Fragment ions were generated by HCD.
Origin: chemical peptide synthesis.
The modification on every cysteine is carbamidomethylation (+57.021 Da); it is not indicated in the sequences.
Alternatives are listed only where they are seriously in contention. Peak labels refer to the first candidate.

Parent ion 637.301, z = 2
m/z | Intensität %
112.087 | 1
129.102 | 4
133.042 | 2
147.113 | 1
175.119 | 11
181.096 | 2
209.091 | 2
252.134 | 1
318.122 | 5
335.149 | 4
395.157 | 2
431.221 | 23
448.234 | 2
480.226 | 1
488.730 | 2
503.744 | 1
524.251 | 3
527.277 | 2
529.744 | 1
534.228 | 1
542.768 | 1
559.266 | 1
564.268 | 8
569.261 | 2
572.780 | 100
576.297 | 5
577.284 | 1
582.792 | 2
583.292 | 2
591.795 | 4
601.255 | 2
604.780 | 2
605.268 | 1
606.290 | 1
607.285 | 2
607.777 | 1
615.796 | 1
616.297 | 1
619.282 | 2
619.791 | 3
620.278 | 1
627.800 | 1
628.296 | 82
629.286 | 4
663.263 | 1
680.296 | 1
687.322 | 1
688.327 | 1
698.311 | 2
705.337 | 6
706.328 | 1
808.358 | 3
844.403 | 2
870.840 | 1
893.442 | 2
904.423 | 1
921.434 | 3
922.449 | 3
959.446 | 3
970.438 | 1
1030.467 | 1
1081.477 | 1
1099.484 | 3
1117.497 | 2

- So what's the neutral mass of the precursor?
  The m/z less the proton mass (1.00728), all multiplied by 2, is 1272.587 Da.

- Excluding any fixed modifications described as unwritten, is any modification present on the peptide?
  The answer is no.

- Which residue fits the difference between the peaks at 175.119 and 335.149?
  The spacing comes out at 160.030. That corresponds to cysteine (C) with carbamidomethylation, residue mass 160.031.

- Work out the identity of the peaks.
  - 175.12: y1 +R
- 335.15: y2 +C
- 448.23: y3 +L
- 576.30: y4 +Q
- 705.34: y5 +E
- 431.22: y6^2 +R
- 488.73: y7^2 +D
- 524.25: y8^2 +A
- 572.78: y9^2 +P
- 569.26: b5
- 698.31: b6 +E
- 1099.48: b9 +QLC
- 318.12: y2-17
- 559.27: y4-17
- 687.32: y5-18
- 844.40: y6-17
- 959.45: y7-17
- 480.23: y7-17^2
- 1030.47: y8-17
- 564.27: y9-17^2
- 209.09: b2-18
- 395.16: b4-18
- 680.30: b6-18
- 808.36: b7-18
- 921.43: b8-18
- 1081.48: b9-18
- 628.30: prec-18^2
- 112.09: imm(R-17)
- 133.04: imm(C(cam))

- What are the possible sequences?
  EPADREQLCR
Confidence in the match: 0.99

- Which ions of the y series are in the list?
  y1, y2, y3, y4, y5, y6, y7, y8 and y9.

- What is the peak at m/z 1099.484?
  Ion: b9. m/z: 1099.484. Corresponds to the first 9 residues (EPADREQLC), charge 1+.